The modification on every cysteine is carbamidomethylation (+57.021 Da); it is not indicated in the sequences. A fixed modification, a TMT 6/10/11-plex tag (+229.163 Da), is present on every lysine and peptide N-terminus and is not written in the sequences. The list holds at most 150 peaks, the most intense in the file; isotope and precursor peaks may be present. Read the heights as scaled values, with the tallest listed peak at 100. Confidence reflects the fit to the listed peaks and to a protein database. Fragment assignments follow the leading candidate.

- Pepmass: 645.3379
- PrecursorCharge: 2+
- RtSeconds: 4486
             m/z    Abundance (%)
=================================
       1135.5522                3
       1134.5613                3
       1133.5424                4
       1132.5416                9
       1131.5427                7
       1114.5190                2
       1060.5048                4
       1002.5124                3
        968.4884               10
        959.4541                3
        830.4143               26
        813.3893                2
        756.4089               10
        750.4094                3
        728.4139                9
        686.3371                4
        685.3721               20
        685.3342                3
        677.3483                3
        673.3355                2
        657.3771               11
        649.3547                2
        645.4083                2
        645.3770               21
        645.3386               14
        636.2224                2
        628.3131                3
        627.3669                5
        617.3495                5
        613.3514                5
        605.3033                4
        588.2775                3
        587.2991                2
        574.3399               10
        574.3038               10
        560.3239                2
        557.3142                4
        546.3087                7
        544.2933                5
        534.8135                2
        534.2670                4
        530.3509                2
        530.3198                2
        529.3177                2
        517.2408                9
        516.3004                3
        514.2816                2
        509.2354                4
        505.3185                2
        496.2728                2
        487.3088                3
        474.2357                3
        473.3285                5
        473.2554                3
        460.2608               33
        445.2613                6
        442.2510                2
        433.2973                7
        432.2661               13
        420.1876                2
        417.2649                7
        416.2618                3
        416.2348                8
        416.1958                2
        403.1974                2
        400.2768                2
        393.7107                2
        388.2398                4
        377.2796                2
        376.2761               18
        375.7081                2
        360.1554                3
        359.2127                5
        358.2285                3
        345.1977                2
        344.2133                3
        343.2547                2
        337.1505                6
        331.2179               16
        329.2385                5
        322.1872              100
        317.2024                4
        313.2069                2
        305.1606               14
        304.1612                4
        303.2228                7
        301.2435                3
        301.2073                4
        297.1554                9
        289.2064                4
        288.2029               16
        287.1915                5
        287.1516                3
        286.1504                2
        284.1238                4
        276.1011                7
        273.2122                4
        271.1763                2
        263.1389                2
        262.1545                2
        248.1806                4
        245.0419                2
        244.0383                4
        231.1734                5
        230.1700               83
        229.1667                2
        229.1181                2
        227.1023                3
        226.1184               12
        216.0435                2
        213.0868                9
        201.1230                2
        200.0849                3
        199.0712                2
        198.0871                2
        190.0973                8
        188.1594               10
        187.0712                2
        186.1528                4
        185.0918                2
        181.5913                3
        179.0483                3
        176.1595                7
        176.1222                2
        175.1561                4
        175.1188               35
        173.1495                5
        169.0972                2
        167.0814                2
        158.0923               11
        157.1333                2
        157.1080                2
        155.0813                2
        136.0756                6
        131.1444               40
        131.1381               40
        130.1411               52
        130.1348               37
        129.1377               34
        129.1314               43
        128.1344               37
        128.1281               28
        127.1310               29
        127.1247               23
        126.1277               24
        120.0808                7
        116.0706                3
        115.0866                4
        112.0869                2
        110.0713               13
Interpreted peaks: 175.1188 is y1, 322.1872 is y2, 534.2670 is y4, 605.3033 is y5, 830.4143 is y7, 959.4541 is y8, 331.2179 is b1, 460.2608 is b2, 557.3142 is b3, 685.3721 is b4, 756.4089 is b5, 968.4884 is b7, 157.1080 is y1-H2O, 158.0923 is y1-NH3, 305.1606 is y2-NH3, 420.1876 is y3-NH3, 517.2408 is y4-NH3, 587.2991 is y5-H2O, 588.2775 is y5-NH3, 813.3893 is y7-NH3, 442.2510 is b2-H2O, 303.2228 is a1, 432.2661 is a2, 529.3177 is a3, 657.3771 is a4, 728.4139 is a5, 645.3386 is parent(2+), 169.0972 is int(AP), 185.0918 is int(PD-CO), 213.0868 is int(PD), 226.1184 is int(PQ), 227.1023 is int(EP), 284.1238 is int(APD), 297.1554 is int(PQA), 360.1554 is int(PDF), 509.2354 is int(PQAPD), 112.0869 is imm. R-NH3, 120.0808 is imm. F, 230.1700 is whole tag, 126.1277 is reporter, 127.1247 is reporter, 127.1310 is reporter, 128.1281 is reporter, 128.1344 is reporter, 129.1314 is reporter, 129.1377 is reporter, 130.1348 is reporter, 130.1411 is reporter, 131.1381 is reporter, 131.1444 is reporter, 176.1222 is y1 13C, 231.1734 is whole tag 13C
Candidate peptides:
* TEPQAPDFR: very high
Mods: only the fixed ones
Elemental formula: C54[13C]4H89N14[15N]O18
Error: -0.2 ppm
Backbone bonds with an ion: 7 of 8
Measured neutral mass: 1288.661 Da

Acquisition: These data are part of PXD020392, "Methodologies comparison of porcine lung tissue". Taxonomy: Sus scrofa domesticus. Experimental condition: material: lung tissue; tmt mix: control and hydrogen sulfide inhalation lung samples; fraction: fraction 4. Protein digestion was performed with trypsin. Mass spectrometer Orbitrap Fusion Lumos, fragmentation HCD.